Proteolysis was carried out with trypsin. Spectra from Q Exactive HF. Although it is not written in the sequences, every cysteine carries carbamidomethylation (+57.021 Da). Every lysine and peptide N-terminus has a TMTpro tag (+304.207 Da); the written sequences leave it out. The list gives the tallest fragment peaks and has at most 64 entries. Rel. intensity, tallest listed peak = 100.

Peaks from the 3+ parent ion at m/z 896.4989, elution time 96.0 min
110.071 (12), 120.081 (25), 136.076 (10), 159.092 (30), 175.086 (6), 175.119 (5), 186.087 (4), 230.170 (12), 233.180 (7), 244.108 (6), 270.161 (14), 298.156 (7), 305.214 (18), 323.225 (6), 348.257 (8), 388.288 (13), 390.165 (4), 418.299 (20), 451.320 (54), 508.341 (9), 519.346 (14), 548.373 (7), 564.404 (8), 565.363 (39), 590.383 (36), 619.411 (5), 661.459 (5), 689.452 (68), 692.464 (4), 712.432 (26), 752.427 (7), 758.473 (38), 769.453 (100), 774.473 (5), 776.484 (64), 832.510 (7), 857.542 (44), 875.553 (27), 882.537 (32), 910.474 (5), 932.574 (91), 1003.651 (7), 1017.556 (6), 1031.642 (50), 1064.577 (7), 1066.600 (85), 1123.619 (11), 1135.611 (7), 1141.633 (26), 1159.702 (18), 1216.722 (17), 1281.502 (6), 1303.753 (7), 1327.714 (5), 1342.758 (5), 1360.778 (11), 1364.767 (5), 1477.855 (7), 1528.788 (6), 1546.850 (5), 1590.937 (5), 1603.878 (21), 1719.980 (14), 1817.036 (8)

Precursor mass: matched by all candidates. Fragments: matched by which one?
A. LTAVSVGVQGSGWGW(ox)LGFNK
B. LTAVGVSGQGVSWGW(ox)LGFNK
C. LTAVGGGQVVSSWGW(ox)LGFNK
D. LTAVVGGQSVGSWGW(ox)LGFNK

A

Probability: 90%
Peak labels: y_1 (451.320), y_2 (565.363), y_3 (712.432), y_4 (769.453), y_5 (882.537), y_7 (1141.633), y_8 (1327.714), y_11 (1528.788), b_1 (418.299), b_2 (519.346), b_3 (590.383), b_4 (689.452), b_5 (776.484), b_6 (875.553), b_7 (932.574), b_8 (1031.642), b_9 (1159.702), b_10 (1216.722), b_11 (1303.753), b_12 (1360.778), b_13 (1546.850), b_14 (1603.878), y_4-17 (752.427), b_5-18 (758.473), b_6-18 (857.542), b_12-18 (1342.758), a_4 (661.459), a_8 (1003.651), internal QG (186.087), internal GW (244.108), imm F (120.081), imm W (159.092), cleaved tag (305.214)